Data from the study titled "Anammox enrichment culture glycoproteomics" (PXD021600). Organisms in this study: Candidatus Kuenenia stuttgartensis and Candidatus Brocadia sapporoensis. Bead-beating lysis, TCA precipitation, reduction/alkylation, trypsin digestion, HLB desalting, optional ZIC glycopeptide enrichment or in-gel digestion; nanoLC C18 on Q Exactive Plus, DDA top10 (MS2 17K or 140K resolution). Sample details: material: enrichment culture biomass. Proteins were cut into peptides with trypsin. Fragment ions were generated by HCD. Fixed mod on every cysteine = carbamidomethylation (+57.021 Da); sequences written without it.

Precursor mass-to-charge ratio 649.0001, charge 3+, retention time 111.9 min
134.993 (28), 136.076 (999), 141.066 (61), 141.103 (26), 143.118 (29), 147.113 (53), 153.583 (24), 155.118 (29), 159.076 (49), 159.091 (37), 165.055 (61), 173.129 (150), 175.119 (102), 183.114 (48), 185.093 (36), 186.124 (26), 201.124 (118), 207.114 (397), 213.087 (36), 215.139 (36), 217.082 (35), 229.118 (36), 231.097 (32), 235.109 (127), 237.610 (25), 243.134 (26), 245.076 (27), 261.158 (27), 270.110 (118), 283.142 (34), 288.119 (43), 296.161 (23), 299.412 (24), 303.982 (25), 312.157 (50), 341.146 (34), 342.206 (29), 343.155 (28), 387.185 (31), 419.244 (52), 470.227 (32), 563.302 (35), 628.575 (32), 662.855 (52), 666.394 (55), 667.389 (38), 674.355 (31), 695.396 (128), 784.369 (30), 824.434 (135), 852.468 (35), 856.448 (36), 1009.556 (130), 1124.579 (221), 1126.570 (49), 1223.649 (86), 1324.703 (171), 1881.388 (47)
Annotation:
y1 +R	175.119
y2(2+) +M	153.583
y3 +I	419.244
y5 +YL	695.396
y6 +E	824.434
y8 +GK	1009.556
y9 +D	1124.579
y10 +V	1223.649
y11 +T	1324.703
y11(2+)	662.855
b2 +YA	235.109
a2	207.114
GT-H2O internal	141.066
GT internal	159.076
VT-CO internal	173.129
VT-H2O internal	183.114
GK internal	186.124
VT internal	201.124
TE-H2O internal	213.087
EV internal	229.118
TE internal	231.097
GTE-H2O internal	270.110
GTE internal	288.119
imm Y	136.076
Candidates:
  YAGTEVTVDGKEYLIMR (0.99)
PTMs: none | Molecular formula: C86H137N21O28S | Calculated mass: 1943.9663 Da | Precursor mass error: +6.3 ppm | Matched intensity: 74% | Bonds covered: 10 of 16 | Protein match: Co-chaperonin GroES (groES, Q1PY42) | Position in protein: 71-87 | Organism: Kuenenia stuttgartiensis | Order not shown by the fragments: Y1-A2, G3-V6, G10-K11, Y13-L14